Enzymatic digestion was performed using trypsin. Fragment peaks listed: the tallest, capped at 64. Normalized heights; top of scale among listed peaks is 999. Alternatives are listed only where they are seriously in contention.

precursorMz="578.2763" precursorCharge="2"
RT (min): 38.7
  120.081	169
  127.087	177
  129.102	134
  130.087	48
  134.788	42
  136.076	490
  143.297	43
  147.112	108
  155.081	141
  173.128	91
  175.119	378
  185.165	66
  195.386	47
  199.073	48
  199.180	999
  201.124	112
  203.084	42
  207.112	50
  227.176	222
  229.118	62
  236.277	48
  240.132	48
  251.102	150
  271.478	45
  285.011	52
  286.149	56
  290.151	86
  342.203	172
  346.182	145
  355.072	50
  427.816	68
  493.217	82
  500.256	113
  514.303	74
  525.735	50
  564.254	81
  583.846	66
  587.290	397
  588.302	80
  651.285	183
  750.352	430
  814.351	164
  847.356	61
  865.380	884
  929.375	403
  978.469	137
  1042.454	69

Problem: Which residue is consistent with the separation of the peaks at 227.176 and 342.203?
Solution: Delta = 115.027; match: aspartate (D) (residue mass 115.027).

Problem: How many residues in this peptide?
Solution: Residues: 10.

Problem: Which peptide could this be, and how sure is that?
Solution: LLDYSAM(+15.99)GNR [firm, 99%]

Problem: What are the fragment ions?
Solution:
| m/z | ion |
|---|---|
| 175.119 | y1+ |
| 346.182 | y3+ |
| 493.217 | y4+ |
| 564.254 | y5+ |
| 651.285 | y6+ |
| 814.351 | y7+ |
| 929.375 | y8+ |
| 1042.454 | y9+ |
| 227.176 | b2+ |
| 342.203 | b3+ |
| 500.256 | y5-CH4SO+ |
| 587.290 | y6-CH4SO+ |
| 750.352 | y7-CH4SO+ |
| 865.380 | y8-CH4SO+ |
| 199.180 | a2+ |
| 201.124 | LD-CO internal |
| 229.118 | LD internal |
| 251.102 | YS internal |
| 136.076 | Imm-Y |

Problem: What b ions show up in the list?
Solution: b2 and b3.

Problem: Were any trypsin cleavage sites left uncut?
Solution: None were missed.

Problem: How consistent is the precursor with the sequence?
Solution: The expected m/z is 578.2768, making the error -0.8 ppm.

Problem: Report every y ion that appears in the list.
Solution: y1, y3, y4, y5, y6, y7, y8 and y9.